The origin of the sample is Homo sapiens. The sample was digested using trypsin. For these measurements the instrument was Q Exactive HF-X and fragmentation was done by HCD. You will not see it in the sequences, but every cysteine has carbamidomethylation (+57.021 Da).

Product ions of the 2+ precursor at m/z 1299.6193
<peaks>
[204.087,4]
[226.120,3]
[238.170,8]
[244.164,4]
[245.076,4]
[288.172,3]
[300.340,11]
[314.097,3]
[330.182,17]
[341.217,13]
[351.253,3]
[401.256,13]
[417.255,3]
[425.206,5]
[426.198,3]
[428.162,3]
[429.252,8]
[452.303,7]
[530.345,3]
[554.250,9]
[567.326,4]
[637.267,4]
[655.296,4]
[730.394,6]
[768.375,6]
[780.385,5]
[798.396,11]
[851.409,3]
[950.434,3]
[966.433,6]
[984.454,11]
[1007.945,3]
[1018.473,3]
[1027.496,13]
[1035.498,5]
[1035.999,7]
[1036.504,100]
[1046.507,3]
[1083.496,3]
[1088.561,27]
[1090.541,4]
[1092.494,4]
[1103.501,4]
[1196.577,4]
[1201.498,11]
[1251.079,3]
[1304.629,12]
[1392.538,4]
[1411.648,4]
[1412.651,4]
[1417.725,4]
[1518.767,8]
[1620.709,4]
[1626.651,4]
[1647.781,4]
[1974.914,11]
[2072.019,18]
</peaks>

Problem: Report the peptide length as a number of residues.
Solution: Peptide length = 22 residues.

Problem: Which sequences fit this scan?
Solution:
1. IFS(ph)VPPTEETLSEPNFYDTISK(+4): 99%

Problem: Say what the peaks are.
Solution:
mz,ion
238.170,y_2
351.253,y_3
452.303,y_4
567.326,y_5
730.394,y_6
1088.561,y_9
1304.629,y_11
1417.725,y_12
1518.767,y_13
1647.781,y_14
1974.914,y_17
2072.019,y_18
1036.504,y_18²⁺
428.162,b_3
1027.496,y_18-H2O²⁺
330.182,b_3-H3PO4
429.252,b_4-H3PO4
425.206,int PPTE
554.250,int PPTEE
637.267,int PNFYD
655.296,int PPTEET

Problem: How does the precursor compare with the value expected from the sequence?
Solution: Taking 1299.6137 as the calculated m/z, the error equals +4.3 ppm.

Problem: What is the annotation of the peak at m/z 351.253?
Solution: What appears at m/z 351.253 is y_3, namely the last 3 residues (ISK), charge 1+.

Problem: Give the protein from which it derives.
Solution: Small integral membrane protein 19 (SMIM19, Q96E16), residues 53 to 74.